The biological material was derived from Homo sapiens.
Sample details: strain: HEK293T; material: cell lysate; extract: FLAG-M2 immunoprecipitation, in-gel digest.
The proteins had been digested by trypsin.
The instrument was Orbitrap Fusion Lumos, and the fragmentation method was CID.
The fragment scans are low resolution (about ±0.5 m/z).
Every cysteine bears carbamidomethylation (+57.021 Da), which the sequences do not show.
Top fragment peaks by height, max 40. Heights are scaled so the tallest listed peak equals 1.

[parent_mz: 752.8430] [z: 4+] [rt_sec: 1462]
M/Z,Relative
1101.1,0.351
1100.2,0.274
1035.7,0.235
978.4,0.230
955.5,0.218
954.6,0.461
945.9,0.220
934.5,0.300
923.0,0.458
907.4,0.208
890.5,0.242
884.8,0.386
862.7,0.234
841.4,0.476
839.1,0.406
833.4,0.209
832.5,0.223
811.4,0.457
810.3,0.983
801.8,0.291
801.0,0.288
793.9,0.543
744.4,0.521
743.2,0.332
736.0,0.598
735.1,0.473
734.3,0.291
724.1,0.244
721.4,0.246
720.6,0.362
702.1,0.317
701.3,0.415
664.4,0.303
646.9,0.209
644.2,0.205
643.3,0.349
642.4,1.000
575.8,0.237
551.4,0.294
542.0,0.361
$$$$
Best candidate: NGADHLLADAYSGHDGSPEM[+31.9898]QPAPQNKR (0.85)
Modifications: dioxidation on M20
Formula: C124H190N40O46S
Calculated monoisotopic mass: 3007.3479 Da
Intensity explained: 54%
Bonds covered: 12 of 27
Measured neutral mass: 3007.343 Da
Residues the ladder does not order: N1-A3, D4-L6, L7-D9, S12-G13, D15-S17, P18-E19, P22-A23, P24-R28
Fragment ions:
551.4	y9++
642.4	y5
643.3	y5 iso1
664.4	y11++
701.3	y19+++
793.9	y14++
801.0	y22+++
810.3	y7
811.4	y7 iso1
832.5	b17-H2O++
841.4	b17++
862.7	y15++
907.4	b9
923.0	y25+++
934.5	y17++
954.6	b19++
978.4	b10
1035.7	b20++
1100.2	b21++ or y20-H2O++